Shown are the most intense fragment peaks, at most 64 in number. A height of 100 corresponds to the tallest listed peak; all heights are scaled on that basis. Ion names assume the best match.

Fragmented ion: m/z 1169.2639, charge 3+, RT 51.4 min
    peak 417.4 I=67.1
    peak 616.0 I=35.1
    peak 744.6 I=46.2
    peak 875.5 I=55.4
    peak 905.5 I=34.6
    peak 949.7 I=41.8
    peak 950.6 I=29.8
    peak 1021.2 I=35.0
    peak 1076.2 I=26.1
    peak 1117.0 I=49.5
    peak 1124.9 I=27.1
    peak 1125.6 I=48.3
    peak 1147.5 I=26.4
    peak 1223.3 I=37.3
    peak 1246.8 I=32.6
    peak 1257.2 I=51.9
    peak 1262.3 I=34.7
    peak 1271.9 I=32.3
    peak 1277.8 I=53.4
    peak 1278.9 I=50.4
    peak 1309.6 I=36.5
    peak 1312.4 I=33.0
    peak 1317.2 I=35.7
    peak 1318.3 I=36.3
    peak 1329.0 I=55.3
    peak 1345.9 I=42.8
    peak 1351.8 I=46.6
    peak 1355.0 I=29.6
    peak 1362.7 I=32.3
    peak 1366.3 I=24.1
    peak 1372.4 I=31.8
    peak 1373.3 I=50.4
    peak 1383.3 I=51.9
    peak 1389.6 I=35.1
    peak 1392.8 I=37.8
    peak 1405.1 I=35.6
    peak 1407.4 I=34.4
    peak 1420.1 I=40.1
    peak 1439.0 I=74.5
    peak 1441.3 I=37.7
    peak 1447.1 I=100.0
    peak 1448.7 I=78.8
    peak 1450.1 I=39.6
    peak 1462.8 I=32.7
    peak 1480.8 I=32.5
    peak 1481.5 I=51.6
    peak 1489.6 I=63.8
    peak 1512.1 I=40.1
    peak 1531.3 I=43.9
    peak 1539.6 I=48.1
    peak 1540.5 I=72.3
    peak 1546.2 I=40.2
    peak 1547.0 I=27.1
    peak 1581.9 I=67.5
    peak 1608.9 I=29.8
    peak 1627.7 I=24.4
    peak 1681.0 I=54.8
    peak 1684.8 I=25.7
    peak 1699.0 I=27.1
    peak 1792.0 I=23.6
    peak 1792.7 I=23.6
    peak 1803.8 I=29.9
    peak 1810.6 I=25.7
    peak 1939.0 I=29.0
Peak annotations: y4 (417.4) | y7 +DVL (744.6) | y8 +M (875.5) | y10 +QI (1117.0) | y28 2+ (1441.3) | y30 2+ +PV (1539.6) | b11 (1124.9) | b12 +F (1271.9) | b13 +G (1329.0) | b17 (1699.0)
Peptide: IVDTPVVEGTIFGAVEASIGSSMEQIMDVLAQAK 90%
Elemental formula: C153H253N37O52S2
Calculated mass: 3504.7732 Da
Matched intensity: 17%
Backbone bonds with an ion: 10 of 33
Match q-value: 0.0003
Source protein: phosphoenolpyruvate--glycerone phosphotransferase (dhaM, A0A0U3FW06)
Species: Eubacterium limosum
Observed mass: 3504.770 Da
Order taken from the database: I1-T4, P5-V6, V7-I11, A14-A17, S18-E24, Q25-I26, D28-L30, A31-K34

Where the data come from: The material is from Eubacterium limosum. Sample details: strain: ATCC 8486; material: cells; medium: defined medium with 50 mM proline betaine; treatment: growth substrate proline betaine. The protease used was trypsin. Data acquired on Orbitrap Fusion. Low-resolution MS/MS; allow 0.5 m/z on fragment masses.